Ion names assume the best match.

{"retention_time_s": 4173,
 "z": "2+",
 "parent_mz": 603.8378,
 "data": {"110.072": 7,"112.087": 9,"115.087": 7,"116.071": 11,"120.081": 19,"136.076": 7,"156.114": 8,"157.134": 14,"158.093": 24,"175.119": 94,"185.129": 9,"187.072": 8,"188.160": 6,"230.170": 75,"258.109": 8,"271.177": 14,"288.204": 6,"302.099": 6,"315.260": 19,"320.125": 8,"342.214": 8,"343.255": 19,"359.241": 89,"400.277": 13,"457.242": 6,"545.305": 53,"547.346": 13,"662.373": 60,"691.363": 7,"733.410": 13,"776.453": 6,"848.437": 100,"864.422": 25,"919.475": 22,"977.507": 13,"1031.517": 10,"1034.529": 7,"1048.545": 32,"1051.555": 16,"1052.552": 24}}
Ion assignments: {"y1 +R": 175.119, "y2 +L": 288.204, "y3 +A": 359.241, "y5 +AD": 545.305, "y8 +GFD": 864.422, "b1 +[TMT6plex]-L": 343.255, "b2 +G": 400.277, "b3 +F": 547.346, "b4 +D": 662.373, "b5 +A": 733.410, "b6 +D": 848.437, "b7 +A": 919.475, "y1-NH3": 158.093, "y2-NH3": 271.177, "y3-NH3": 342.214, "y4-NH3": 457.242, "a1": 315.260, "internal-AL-CO": 157.134, "internal-AL": 185.129, "internal-DA": 187.072, "internal-ADA": 258.109, "internal-DAD": 302.099, "internal-GFD": 320.125, "immonium R-NH3": 112.087, "immonium F": 120.081, "tag ion": 230.170}
Interpretation: [TMT6plex]-LGFDADALR (confidence 0.99)
Modified residues: a TMT 6/10/11-plex tag on the N-terminus
Calculated monoisotopic mass: 1205.6607 Da
Precursor mass error: +0.3 ppm
Share of listed intensity explained: 82%
Backbone bonds with an ion: 8 of 8
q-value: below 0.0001
From protein: Elongation factor Ts, mitochondrial (mEFTs, Q9VJC7)
Organism: Drosophila melanogaster

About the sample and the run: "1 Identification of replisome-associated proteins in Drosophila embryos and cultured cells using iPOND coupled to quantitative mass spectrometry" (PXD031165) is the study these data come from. The sample under study is from Drosophila melanogaster. Conditions of this sample: extract: iPOND streptavidin pull-down of EdU-labelled nascent chromatin; multiplexed conditions: EdU pulse and thymidine chase replicates. The protein sample was treated with trypsin for digestion. The technique used to fragment the peptides was HCD.